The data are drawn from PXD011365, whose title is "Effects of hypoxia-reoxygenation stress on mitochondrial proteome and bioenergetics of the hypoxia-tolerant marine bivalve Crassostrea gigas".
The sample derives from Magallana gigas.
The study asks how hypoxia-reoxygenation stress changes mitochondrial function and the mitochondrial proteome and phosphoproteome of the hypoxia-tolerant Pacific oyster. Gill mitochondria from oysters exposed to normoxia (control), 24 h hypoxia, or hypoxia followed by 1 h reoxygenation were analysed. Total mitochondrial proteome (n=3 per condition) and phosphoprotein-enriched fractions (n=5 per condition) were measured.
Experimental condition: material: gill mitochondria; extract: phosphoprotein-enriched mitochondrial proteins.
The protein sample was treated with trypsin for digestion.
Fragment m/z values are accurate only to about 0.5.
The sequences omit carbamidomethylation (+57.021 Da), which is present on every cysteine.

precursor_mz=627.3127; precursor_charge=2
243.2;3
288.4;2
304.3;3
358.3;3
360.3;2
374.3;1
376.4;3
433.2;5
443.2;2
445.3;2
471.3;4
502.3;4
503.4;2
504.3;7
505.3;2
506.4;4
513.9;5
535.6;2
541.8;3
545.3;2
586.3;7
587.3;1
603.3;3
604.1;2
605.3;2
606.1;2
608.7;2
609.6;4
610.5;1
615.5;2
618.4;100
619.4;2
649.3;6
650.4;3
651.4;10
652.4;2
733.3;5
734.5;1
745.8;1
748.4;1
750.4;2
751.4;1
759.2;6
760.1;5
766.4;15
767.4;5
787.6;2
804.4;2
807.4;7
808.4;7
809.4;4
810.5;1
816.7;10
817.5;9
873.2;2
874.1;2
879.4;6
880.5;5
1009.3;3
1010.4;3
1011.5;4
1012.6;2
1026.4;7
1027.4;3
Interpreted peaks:
304.3 → y2 +ER
433.2 → y3 +E
504.3 → y4 +A
651.4 → y5 +F
766.4 → y6 +D
879.4 → y7 +L
1026.4 → y8 +F
513.9 → y8^2
603.3 → b5
750.4 → b6 +F
358.3 → b3-NH3
471.3 → b4-NH3
586.3 → b5-NH3
733.3 → b6-NH3
618.4 → parent-H2O^2
505.3 → y4 isotope
587.3 → b5-NH3 isotope
652.4 → y5 isotope
751.4 → b6 isotope
767.4 → y6 isotope
1027.4 → y8 isotope
Plausible peptides:
1. QVFLDFAEER (almost certain, 99%)
Modified residues: none
Monoisotopic mass: 1252.6088 Da
Error: +1.6 ppm
Bond coverage: 7 of 9
Residues whose order the peaks leave open: Q1-V2, E9-R10